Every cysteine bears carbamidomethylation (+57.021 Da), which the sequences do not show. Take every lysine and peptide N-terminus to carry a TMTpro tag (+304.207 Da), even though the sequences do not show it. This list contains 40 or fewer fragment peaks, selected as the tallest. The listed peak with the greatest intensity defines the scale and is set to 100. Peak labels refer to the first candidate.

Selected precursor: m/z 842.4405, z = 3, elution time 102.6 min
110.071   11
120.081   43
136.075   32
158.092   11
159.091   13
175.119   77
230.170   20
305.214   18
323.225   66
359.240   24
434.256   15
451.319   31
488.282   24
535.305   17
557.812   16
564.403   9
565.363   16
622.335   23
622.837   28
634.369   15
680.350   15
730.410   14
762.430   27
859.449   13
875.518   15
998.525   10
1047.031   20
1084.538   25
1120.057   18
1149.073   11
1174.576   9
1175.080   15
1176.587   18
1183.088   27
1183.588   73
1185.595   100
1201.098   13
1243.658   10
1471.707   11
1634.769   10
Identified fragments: 175.119: y1 +R, 359.240: y3 +AL, 488.282: y4 +E, 730.410: y6 +LE, 859.449: y7 +E, 557.812: y9++ +VR, 1243.658: y10 +E, 622.335: y10++, 434.256: b1 +E, 535.305: b2 +T, 634.369: b3 +V, 762.430: b4 +Q, 875.518: b5 +L, 158.092: y1-NH3, 998.525: y8-NH3, 136.075: imm. Y, 305.214: tag ion, 622.837: y10++ isotope
Candidate: ETVQLYEDEVRELEEALR, probability 99%
Modifications: only the fixed ones
Molecular formula: C103[13C]7H178N26[15N]2O39
Calculated monoisotopic mass: 2524.2982 Da
Explained intensity: 40%
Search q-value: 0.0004
From protein: Synemin (SYNM, O15061)
Residues: 197-214
Precursor neutral mass: 2524.300 Da
Order not shown by the fragments: Y6-D8, V10-R11, L13-E14, A16-L17

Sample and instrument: Material from Homo sapiens was analysed. Cleaved with trypsin. For these measurements the instrument was Orbitrap Exploris 480 and fragmentation was done by HCD.